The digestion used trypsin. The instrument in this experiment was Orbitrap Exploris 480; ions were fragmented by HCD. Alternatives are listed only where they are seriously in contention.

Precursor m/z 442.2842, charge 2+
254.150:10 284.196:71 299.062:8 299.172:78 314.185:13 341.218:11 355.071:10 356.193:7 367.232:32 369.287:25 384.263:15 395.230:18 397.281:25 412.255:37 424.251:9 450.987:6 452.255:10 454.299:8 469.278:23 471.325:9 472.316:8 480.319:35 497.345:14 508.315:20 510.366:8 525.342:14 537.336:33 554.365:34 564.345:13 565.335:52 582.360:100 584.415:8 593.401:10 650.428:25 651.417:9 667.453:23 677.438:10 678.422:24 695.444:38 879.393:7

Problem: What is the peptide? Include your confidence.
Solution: LGQILGLLG
Certainty: very strong

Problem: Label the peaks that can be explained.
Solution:
284.196 y3-18
299.172 b3
341.218 y4-18
384.263 a4
395.230 b4-17
397.281 internal ILGL
412.255 b4
472.316 y5
497.345 a5
508.315 b5-17
525.342 b5
554.365 a6
564.345 b6-18
565.335 b6-17
582.360 b6
667.453 a7
677.438 b7-18
678.422 b7-17
695.444 b7

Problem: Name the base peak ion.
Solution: Ion: b6. m/z: 582.360. Corresponds to the first 6 residues (LGQILG), charge 1+.

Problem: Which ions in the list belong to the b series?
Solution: b3, b4, b5, b6 and b7.